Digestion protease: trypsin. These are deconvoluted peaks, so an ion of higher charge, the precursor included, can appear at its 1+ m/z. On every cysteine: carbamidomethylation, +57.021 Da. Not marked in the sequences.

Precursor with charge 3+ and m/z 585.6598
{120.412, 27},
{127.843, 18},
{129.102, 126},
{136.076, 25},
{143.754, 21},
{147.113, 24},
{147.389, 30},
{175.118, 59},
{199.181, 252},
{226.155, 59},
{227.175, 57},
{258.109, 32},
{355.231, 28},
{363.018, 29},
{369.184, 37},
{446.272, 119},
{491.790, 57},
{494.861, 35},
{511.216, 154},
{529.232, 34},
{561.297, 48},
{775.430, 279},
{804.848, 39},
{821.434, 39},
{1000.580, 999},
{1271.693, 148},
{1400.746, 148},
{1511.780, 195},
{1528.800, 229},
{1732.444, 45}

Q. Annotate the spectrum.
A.
- y1, 175.118
- a2, 199.181
- int. PK, 226.155
- b2, 227.175
- int. QE, 258.109
- b3, 355.231
- y4, 446.272
- y9-H2O++, 491.790
- y5, 561.297
- y7, 775.430
- y15++, 821.434
- y9, 1000.580
- y12, 1271.693
- y13, 1400.746
- y14-NH3, 1511.780
- y14, 1528.800

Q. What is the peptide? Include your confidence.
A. {"LLQEGVDPKTLDGLTR": "secure"}

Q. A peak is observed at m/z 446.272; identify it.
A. At m/z 446.272 the ion is y4, which denotes the last 4 residues (GLTR), charge 1+.

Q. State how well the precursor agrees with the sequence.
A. Calc. m/z 585.6597, error +0.1 ppm.

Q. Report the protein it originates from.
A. Trifunctional enzyme subunit alpha, mitochondrial (LOC113493488, A0A7E5VG73, Trichoplusia ni), residues 559 to 574.